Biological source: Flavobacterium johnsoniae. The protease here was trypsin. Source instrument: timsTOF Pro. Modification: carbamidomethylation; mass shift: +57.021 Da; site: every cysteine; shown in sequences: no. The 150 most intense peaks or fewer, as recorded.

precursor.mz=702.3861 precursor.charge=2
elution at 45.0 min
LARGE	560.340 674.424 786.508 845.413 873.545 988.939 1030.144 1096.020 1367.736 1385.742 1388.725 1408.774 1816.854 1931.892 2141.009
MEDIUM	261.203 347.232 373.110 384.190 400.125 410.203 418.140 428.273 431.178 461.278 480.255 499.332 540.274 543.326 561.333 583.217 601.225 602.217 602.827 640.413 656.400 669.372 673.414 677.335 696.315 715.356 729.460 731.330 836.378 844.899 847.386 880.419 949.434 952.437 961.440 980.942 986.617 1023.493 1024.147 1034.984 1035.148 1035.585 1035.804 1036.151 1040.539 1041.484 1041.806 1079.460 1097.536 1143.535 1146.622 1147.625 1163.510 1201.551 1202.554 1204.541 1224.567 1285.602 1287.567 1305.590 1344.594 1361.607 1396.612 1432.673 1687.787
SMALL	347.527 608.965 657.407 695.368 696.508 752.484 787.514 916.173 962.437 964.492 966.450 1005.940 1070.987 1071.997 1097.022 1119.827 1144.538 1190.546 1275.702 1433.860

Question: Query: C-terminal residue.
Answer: Lysine, symbol K.

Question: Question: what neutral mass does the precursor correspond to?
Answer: 1402.758 Da, which is the difference m/z − 1.00728 multiplied by 2.

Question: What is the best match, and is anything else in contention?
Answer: QECLSILVNSLK
Reliability: firm, 99%
Next best: -

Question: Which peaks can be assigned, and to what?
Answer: 347.232 -> y3+ | 400.125 -> b3-H2O+ | 418.140 -> b3+ | 428.273 -> y8-H2O++ | 461.278 -> y4+ | 560.340 -> y5+ | 601.225 -> b5-NH3+ | 656.400 -> y6-NH3+ | 657.407 -> y6-NH3+ isotope | 673.414 -> y6+ | 731.330 -> b6+ | 786.508 -> y7+ | 787.514 -> y7+ isotope | 873.545 -> y8+ | 986.617 -> y9+ | 1275.702 -> y11+

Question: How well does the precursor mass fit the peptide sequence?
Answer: The calculated m/z is 702.3818, so the error is +6.2 ppm.